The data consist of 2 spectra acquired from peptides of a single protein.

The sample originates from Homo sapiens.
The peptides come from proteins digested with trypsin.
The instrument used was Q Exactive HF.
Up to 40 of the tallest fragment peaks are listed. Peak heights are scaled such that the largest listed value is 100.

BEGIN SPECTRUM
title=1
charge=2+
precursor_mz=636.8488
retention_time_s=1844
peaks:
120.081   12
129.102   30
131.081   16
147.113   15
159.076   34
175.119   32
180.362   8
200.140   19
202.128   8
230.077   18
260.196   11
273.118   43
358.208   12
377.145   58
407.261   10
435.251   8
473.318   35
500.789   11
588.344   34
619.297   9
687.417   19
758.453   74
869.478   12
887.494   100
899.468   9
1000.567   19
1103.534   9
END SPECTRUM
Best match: SANIEAVDVAKR
Confidence in the match: confident
Matched peaks:
| m/z | ion |
|---|---|
| 175.119 | y1 +R |
| 473.318 | y4 +VAK |
| 588.344 | y5 +D |
| 687.417 | y6 +V |
| 758.453 | y7 +A |
| 887.494 | y8 +E |
| 1000.567 | y9 +I |
| 500.789 | y9²⁺ |
| 159.076 | b2 +SA |
| 273.118 | b3 +N |
| 869.478 | y8-H2O |
| 435.251 | y8-H2O²⁺ |
| 131.081 | a2 |
| 200.140 | internal AK |

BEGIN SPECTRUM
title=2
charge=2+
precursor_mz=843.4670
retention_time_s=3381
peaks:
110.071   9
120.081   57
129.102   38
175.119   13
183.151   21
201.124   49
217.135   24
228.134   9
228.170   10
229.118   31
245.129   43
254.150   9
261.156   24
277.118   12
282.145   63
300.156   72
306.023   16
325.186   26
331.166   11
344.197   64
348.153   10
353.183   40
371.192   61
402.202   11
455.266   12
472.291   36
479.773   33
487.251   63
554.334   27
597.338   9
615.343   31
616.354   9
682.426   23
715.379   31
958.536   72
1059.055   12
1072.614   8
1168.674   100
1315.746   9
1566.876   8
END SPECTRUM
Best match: EVAAFPLPFVKPENK
Confidence in the match: confident
Matched peaks:
| m/z | ion |
|---|---|
| 261.156 | y2 +NK |
| 487.251 | y4 +PE |
| 615.343 | y5 +K |
| 958.536 | y8 +PFV |
| 479.773 | y8²⁺ |
| 1168.674 | y10 +PL |
| 1315.746 | y11 +F |
| 229.118 | b2 +EV |
| 300.156 | b3 +A |
| 371.192 | b4 +A |
| 129.102 | y1-H2O |
| 597.338 | y5-H2O |
| 282.145 | b3-H2O |
| 353.183 | b4-H2O |
| 201.124 | a2 |
| 217.135 | internal FP-CO |
| 228.170 | internal VK |
| 245.129 | internal FP |
| 344.197 | internal PFV |
| 455.266 | internal FPLP |
| 472.291 | internal PFVK |
| 554.334 | internal PLPFV |
| 682.426 | internal PLPFVK |
| 120.081 | F immonium |

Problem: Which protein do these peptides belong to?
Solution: Glycine dehydrogenase (decarboxylating), mitochondrial (GLDC, P23378).

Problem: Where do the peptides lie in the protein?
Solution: SANIEAVDVAKR (873-884), EVAAFPLPFVKPENK (967-981).

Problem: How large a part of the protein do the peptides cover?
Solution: 3% of the sequence (27 out of 1020 residues).